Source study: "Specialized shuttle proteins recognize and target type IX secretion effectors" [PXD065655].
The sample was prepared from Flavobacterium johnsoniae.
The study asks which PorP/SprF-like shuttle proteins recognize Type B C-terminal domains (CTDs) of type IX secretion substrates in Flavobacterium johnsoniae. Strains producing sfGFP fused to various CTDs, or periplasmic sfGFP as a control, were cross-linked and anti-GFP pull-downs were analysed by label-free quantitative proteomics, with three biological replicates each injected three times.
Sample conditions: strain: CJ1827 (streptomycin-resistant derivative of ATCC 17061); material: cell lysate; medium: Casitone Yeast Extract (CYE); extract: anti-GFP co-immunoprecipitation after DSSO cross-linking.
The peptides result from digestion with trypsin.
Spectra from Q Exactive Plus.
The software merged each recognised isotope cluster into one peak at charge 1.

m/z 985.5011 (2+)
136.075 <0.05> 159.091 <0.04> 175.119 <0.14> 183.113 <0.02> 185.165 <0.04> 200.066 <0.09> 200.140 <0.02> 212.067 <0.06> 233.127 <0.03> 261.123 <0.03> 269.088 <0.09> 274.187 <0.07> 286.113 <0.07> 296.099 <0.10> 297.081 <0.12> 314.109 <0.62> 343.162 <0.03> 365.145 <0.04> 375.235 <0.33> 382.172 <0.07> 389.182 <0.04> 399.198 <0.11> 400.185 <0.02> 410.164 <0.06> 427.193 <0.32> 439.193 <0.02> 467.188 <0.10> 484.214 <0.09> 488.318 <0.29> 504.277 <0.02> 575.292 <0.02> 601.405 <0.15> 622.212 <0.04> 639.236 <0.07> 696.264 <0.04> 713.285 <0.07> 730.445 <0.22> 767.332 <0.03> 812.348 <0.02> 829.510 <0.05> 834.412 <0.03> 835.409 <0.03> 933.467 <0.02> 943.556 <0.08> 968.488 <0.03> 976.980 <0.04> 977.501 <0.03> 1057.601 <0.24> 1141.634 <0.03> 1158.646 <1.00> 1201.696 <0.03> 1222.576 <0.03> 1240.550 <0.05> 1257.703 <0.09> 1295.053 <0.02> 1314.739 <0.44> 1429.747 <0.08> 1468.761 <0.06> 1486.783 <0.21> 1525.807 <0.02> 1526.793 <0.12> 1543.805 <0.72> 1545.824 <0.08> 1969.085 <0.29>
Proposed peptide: (fo)-GNNLGGDGVTNNVEILTVR
How sure: doubtful, 35%
Runners-up: anything else, leaning, 65%
Precursor neutral mass: 1968.988 Da
Marked peaks: y10 1158.646, y15 1543.805, b3 314.109, y12 1314.739, y3 375.235, b4 427.193, y4 488.318, y9 1057.601, y6 730.445, y14 1486.783, y5 601.405, y1 175.119, b3-17 297.081, a4 399.198, b3-18 296.099, b5-17 467.188, y11 1257.703, b2 200.066, b5 484.214, y8 943.556, a3 286.113, b7-17 639.236, y2 274.187, b8 713.285, y14-18 1468.761, b4-17 410.164, y7 829.510, b13 1240.550, precursor-17(2+) 976.980, b8-17 696.264, int(NVE) 343.162, y15-18 1525.807, b9 812.348